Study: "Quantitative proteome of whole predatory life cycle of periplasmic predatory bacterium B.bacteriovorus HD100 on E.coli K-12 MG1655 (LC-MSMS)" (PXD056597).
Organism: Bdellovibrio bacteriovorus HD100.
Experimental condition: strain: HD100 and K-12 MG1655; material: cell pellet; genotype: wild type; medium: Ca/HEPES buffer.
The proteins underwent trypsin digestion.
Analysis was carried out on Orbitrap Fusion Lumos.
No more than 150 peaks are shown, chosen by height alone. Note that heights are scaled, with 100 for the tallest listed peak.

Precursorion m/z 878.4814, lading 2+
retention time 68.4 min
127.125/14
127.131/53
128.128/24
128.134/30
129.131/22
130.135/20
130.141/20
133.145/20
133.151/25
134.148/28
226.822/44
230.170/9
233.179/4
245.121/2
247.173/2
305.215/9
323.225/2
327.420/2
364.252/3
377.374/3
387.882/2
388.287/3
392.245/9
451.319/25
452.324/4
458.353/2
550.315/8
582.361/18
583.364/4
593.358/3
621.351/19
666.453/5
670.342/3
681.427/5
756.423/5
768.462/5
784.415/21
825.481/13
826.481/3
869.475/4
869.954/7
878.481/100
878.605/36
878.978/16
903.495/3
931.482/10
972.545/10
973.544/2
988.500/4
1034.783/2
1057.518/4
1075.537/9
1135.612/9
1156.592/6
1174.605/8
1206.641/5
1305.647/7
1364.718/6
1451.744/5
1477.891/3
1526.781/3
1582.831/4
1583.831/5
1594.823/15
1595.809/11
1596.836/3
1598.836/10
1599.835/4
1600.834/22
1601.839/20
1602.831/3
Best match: [TMTpro]-SGTAYFGSVMK[TMTpro]
Confidence in the match: 99%
Runners-up: n/a
Modified residues: a TMTpro tag on the N-terminus and a TMTpro tag on K11 | Calculated mass: 1754.9522 Da | Error: -2.3 ppm | Explained intensity: 72% | Protein: N-acetyltransferase domain-containing protein (Bd2465, Q6MKD4) | Protein positions: 163-173 | Taxon: Bdellovibrio bacteriovorus | Precursor neutral mass: 1754.948 Da
Peak annotations: reporter ion = 127.125; reporter ion = 127.131; reporter ion = 128.128; reporter ion = 128.134; reporter ion = 129.131; reporter ion = 130.135; reporter ion = 130.141; reporter ion = 133.145; reporter ion = 133.151; reporter ion = 134.148; whole tag = 305.215; a_1 = 364.252; b_1 = 392.245; y_1 = 451.319; y_1+i = 452.324; b_3 = 550.315; y_2 = 582.361; y_2+i = 583.364; a_4 = 593.358; b_4 = 621.351; y_3 = 681.427; a_5 = 756.423; y_4 = 768.462; b_5 = 784.415; y_5 = 825.481; y_5+i = 826.481; prec-18^2 = 869.475; prec^2 = 878.481; prec^2+i = 878.978; b_6 = 931.482; y_6 = 972.545; y_6+i = 973.544; b_7 = 988.500; b_8-18 = 1057.518; b_8 = 1075.537; y_7 = 1135.612; b_9-18 = 1156.592; b_9 = 1174.605; y_8 = 1206.641; b_10 = 1305.647; y_10 = 1364.718